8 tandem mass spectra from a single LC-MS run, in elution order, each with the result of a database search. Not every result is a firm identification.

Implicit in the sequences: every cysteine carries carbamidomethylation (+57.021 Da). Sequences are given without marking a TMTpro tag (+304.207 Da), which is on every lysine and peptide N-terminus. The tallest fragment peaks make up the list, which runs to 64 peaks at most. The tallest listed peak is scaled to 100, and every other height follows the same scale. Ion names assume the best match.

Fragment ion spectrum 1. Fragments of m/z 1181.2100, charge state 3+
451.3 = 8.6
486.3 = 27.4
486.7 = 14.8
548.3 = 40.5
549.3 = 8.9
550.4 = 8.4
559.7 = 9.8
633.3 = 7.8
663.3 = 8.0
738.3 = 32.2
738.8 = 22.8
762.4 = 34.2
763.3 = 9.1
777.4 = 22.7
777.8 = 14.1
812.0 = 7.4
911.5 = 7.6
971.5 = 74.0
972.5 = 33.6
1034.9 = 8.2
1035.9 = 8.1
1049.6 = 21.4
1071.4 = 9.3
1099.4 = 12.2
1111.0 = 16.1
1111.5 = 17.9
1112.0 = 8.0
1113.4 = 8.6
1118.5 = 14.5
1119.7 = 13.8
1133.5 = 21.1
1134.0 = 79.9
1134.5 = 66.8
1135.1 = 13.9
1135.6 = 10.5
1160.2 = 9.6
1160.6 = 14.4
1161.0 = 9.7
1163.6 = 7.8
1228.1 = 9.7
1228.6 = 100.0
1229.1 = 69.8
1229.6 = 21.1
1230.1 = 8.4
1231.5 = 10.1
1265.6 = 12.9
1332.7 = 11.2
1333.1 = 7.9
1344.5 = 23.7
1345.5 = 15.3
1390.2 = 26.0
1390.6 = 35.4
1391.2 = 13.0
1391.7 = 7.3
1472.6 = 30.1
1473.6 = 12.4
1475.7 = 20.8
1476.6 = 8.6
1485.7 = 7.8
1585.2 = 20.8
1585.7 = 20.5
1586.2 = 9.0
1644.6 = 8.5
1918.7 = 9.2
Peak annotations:
451.3: y1 +K
548.3: y2 +P
663.3: y3 +D
777.4: y4 +N
971.5: y6 +PP
1118.5: y7 +F
559.7: y7 2+
1265.6: y8 +M[Oxidation]
633.3: y8 2+
1475.7: y10 +PI
738.3: y10 2+
812.0: y11 2+ +F
1034.9: y15 2+
1099.4: y16 2+ +Q
1071.4: b6
1231.5: b7 +C
1344.5: b8 +I
1472.6: b9 +Q
1644.6: b11 +GD
1918.7: b13 +NC
486.3: b2-H2O or y6 2+
549.3: y2 isotope
972.5: y6 isotope
1345.5: b8 isotope
1473.6: b9 isotope
1476.6: y10 isotope
Call: AQCDEYCIQGDNCFPIM[Oxidation]FPPNDPK with an M+1 precursor
Confidence: favoured, 80%
Next best: AQCDEYCIQGDN[Deamidated]CFPIM[Oxidation]FPPNDPK (outside chance, 5%)

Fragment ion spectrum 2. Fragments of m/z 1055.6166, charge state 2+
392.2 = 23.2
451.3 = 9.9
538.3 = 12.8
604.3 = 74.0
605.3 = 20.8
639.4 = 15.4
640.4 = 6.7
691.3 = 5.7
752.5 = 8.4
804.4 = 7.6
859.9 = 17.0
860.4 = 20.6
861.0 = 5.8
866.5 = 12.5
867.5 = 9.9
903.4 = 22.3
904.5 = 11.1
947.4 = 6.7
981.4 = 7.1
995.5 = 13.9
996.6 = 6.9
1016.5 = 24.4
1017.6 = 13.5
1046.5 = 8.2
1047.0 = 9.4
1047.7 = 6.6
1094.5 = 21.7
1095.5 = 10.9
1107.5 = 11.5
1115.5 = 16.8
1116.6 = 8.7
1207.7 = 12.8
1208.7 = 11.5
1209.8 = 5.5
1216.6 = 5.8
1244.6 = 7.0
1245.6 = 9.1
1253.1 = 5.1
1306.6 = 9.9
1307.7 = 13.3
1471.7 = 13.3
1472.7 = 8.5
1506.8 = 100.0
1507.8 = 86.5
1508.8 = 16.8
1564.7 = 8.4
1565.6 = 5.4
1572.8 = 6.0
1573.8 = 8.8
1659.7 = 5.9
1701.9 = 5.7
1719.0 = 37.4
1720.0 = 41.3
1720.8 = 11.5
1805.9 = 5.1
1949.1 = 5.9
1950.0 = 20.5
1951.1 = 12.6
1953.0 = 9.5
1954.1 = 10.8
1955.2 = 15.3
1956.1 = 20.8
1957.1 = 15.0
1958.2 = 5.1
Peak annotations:
451.3: y1 +K
538.3: y2 +S
639.4: y3 +T
752.5: y4 +L
866.5: y5 +N
995.5: y6 +E
1094.5: y7 +V
1207.7: y8 +I
1306.6: y9 +V
1506.8: y11 +SI
1719.0: y13 +PN[Deamidated]
860.4: y13 2+
392.2: b1 +S
691.3: b4 +PN[Deamidated]S
804.4: b5 +I
903.4: b6 +V
1016.5: b7 +I
1115.5: b8 +V
1244.6: b9 +E
1471.7: b11 +NL
1572.8: b12 +T
1659.7: b13 +S
1701.9: y13-NH3
1216.6: a9
604.3: b3 or y8 2+
1046.5: precursor-H2O 2+
640.4: y3 isotope
904.5: b6 isotope
996.6: y6 isotope
1017.6: b7 isotope
1095.5: y7 isotope
1116.6: b8 isotope
1208.7: y8 isotope
1472.7: b11 isotope
1507.8: y11 isotope
1720.0: y13 isotope
Call: SPN[Deamidated]SIVIVENLTSK
Confidence: secure, 98%
Matched intensity: 70%
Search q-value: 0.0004

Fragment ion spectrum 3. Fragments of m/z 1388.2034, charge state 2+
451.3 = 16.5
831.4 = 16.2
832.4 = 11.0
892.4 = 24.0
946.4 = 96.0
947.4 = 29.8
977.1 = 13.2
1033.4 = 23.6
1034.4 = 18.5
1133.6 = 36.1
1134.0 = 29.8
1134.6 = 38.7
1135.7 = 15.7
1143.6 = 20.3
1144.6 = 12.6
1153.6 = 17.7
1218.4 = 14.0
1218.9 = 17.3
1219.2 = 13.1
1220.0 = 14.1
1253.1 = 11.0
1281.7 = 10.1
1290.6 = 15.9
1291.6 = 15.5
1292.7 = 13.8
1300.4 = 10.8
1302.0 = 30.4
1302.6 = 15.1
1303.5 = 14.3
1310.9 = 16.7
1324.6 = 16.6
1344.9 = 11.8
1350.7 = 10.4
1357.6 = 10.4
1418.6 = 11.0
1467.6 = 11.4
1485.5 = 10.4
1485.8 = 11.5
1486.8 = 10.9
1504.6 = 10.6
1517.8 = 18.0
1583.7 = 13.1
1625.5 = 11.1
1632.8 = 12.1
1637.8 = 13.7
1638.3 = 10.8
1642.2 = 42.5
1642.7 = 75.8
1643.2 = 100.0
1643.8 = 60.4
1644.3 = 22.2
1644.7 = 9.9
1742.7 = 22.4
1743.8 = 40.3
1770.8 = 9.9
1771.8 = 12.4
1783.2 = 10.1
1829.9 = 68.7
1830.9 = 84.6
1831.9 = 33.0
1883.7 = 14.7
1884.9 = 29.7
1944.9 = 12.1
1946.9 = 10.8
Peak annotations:
451.3: y1 +K
1143.6: y7
1290.6: y8 +F
1517.8: y10 +QV
1829.9: y13 +SPQ
1944.9: y14 +N[Deamidated]
831.4: b4
946.4: b5 +N[Deamidated]
1033.4: b6 +S
1632.8: b11
1467.6: b10-H2O
832.4: b4 isotope
947.4: b5 isotope
1034.4: b6 isotope
1144.6: y7 isotope
1291.6: y8 isotope
1830.9: y13 isotope
Call: AYYEN[Deamidated]SPQQVFSTEFEVK
Confidence: favoured, 70%

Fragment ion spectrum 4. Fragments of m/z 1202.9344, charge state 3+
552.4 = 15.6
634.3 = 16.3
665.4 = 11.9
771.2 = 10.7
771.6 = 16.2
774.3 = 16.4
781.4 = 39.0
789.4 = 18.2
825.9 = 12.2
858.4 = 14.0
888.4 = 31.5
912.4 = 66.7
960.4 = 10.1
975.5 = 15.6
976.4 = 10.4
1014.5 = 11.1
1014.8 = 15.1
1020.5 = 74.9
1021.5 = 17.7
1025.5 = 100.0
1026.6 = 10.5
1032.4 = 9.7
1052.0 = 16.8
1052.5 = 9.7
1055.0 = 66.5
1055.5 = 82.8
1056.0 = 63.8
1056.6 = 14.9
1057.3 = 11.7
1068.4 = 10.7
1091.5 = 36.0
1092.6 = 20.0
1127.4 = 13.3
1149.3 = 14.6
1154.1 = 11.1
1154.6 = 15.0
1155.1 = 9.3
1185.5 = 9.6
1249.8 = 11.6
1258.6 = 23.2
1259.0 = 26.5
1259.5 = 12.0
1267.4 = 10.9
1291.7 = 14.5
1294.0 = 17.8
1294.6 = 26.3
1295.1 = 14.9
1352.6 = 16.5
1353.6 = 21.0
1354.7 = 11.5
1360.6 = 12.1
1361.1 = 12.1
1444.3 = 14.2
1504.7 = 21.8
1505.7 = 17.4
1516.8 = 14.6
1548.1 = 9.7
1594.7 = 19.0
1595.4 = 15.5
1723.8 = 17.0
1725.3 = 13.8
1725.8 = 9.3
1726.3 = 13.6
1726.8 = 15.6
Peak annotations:
552.4: y2 +TK
665.4: y3 +I
1020.5: y6 +PEE
1091.5: y7 +A
1353.6: y9 +FD
774.3: y11 2+ +GH
1052.0: y15 2+
1360.6: y21 2+
1516.8: y24 2+ +N[Deamidated]VV
1594.7: y26 2+ +GV
789.4: b5
888.4: b6 +V
975.5: b7 +S
1032.4: b8 +G
1504.7: b12
1127.4: b18 2+
1259.0: b20 2+ +FD
1294.6: b21 2+ +A
1014.5: b8-H2O
976.4: b7 isotope
1021.5: y6 isotope
1092.6: y7 isotope
1354.7: y9 isotope
1505.7: b12 isotope
Call: NGVN[Deamidated]VVSGPIFDYNYDGHFDAPEEITK
Confidence: uncertain, 45%
Next best: N[Deamidated]GVNVVSGPIFDYNYDGHFDAPEEITK (uncertain, 40%)

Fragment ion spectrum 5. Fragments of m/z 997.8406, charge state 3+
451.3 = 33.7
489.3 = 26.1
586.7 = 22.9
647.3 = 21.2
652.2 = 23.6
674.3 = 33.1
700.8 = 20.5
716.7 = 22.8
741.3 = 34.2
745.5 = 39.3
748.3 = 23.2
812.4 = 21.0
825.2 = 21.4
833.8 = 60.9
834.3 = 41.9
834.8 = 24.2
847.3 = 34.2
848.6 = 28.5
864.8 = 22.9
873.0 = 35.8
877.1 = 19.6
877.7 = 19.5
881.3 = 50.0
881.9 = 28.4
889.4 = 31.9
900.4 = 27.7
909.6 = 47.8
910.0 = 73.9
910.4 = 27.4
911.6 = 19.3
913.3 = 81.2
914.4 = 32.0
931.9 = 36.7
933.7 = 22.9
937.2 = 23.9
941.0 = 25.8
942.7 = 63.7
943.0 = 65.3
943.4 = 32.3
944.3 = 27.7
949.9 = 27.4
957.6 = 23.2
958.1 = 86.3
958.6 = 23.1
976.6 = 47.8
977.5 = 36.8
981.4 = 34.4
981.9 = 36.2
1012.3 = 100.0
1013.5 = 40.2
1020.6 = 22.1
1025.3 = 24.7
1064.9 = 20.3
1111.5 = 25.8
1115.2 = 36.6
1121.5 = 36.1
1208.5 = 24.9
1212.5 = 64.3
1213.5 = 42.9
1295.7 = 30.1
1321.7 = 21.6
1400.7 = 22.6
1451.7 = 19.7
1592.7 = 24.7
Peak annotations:
741.3: y6
812.4: y7 +A
913.3: y8 +T
1012.3: y9 +V
1111.5: y10 +V
1212.5: y11 +T
873.0: y25 3+
489.3: b2 +AI
674.3: b4 +GQ
745.5: b5 +A
889.4: b7 +GS
1020.6: b8 +M
1121.5: b9 +T
1208.5: b10 +S
1321.7: b11 +L
833.8: b14 2+ +EDT
941.0: b16 2+ +LT
1295.7: b23 2+
910.0: b24 3+ +H
943.0: b25 3+ +V
931.9: b16-H2O 2+
981.4: b17-H2O 2+
914.4: y8 isotope
1013.5: y9 isotope
1213.5: y11 isotope
Call: AIGQAGSMTSLEDTLTVVTADHSHVF
Confidence: secure, 99%
Matched intensity: 47%
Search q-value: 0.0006
Protein: Alkaline phosphatase (ALPL, A0A1D5R5B1)
Location: 358-383
Termini: one end was not made by the enzyme

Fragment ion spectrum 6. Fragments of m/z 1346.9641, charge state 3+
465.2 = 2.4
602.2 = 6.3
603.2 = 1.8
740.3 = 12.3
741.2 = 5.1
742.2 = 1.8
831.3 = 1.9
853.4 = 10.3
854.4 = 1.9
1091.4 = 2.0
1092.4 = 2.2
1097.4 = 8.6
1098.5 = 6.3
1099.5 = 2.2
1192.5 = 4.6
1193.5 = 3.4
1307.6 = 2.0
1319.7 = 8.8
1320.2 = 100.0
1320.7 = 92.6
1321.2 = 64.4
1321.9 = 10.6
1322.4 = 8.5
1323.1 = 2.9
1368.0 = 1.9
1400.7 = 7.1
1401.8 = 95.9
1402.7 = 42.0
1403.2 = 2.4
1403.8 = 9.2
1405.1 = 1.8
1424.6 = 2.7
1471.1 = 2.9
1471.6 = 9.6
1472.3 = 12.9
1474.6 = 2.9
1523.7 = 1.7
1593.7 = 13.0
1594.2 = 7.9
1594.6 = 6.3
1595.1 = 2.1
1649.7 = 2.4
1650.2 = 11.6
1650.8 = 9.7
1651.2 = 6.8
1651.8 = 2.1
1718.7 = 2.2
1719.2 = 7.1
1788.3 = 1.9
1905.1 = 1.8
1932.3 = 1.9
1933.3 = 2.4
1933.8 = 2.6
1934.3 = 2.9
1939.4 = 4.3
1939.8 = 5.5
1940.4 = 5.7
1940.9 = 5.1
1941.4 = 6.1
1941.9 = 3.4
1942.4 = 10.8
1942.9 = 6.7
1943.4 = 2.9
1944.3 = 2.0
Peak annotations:
602.2: y5
831.3: y7 +ND
1091.4: y9 +FI
1192.5: y10 +T
1471.6: y22 2+
1593.7: y24 2+ +PF
1650.2: y25 2+ +L
465.2: b1 +C
740.3: b3 +CD
853.4: b4 +L
1097.4: b6 +PF
1474.6: b19 2+
1719.2: b23 2+
603.2: y5 isotope
741.2: b3 isotope
854.4: b4 isotope
1193.5: y10 isotope
Call: CCDLPFPEQ[Deamidated]ACCAEEEKLTFINDLCGPR
Confidence: favoured, 75%

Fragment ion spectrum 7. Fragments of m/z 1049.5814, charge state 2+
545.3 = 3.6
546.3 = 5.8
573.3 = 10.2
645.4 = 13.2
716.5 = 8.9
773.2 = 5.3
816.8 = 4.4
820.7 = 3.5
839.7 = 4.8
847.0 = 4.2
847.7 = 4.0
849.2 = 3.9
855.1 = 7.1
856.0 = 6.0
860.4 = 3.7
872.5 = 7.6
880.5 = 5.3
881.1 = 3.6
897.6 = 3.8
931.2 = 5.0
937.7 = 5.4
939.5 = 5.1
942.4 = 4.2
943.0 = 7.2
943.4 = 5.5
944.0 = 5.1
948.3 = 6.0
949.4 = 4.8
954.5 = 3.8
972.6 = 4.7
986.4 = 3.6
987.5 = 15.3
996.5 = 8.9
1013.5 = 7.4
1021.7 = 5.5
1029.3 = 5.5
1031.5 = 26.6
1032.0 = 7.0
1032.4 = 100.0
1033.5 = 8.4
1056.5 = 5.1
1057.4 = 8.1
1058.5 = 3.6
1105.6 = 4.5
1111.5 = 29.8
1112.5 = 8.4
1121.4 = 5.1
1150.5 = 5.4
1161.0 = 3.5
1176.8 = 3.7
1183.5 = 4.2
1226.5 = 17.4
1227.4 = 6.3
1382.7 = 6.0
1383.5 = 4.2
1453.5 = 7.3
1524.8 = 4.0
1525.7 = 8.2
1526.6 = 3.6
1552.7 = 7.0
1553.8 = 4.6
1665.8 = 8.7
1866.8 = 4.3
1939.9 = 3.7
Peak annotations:
573.3: y5
1111.5: y9
1226.5: y10 +N[Deamidated]
1552.7: y14
1665.8: y15 +I
546.3: b2 +QI
645.4: b3 +V
716.5: b4 +A
872.5: b6 +GV
987.5: b7 +N[Deamidated]
1150.5: b8 +Y
1525.7: b11 +FLD
1866.8: b14 +VEL
1112.5: y9 isotope
1227.4: y10 isotope
1526.6: b11 isotope
1553.8: y14 isotope
Call: QIVAGVN[Deamidated]YFLDVELGR
Confidence: secure, 99%
Matched intensity: 32%
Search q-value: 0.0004
Protein: Cystatin-C (CST3, O19092)
Location: 81-96

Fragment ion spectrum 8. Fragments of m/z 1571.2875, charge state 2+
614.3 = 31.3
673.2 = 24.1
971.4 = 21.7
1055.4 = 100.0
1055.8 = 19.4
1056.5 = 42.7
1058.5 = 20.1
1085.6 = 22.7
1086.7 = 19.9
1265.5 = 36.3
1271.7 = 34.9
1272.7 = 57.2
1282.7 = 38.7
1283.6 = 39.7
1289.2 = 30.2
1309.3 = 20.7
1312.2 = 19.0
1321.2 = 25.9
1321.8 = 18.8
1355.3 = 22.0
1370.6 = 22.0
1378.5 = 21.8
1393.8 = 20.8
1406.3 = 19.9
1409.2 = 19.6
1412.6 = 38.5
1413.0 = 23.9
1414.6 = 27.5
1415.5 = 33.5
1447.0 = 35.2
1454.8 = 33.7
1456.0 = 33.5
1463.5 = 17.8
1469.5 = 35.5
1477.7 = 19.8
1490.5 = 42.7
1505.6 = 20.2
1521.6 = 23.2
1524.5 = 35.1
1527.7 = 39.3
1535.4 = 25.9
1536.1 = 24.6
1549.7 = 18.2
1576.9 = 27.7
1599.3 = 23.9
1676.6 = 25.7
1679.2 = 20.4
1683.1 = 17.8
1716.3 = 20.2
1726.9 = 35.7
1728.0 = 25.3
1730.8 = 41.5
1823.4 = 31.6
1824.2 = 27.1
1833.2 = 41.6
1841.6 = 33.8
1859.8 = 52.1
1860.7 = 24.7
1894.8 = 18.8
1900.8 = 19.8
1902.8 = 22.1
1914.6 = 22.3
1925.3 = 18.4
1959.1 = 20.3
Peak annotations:
614.3: y2 +YK
1415.5: y10
1730.8: y12 +WE
1859.8: y13 +E
971.4: b6
1282.7: b9 +IVV
1726.9: b12 +EWE
1900.8: b14 +SS
1527.7: y11-NH3
1393.8: b10-H2O
1728.0: b12 isotope
1860.7: y13 isotope
Call: GFYPSDIVVEWESSGQPEN[Deamidated]TYK
Confidence: uncertain, 50%
Next best: GFYPSDIVVEWESSGQ[Deamidated]PENTYK (outside chance, 25%)

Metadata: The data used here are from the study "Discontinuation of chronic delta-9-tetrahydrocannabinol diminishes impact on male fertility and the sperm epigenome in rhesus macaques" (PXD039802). In terms of species, the sample is from Macaca mulatta. The sample: run type: fraction series; material: seminal fluid; mixed conditions: pre-THC, moderate THC, heavy THC and post-discontinuation samples plus pooled reference. Enzyme used for proteolysis: trypsin. What were the spectra measured on? Orbitrap Fusion. Fragment masses are of low resolution, good to about 0.5 m/z.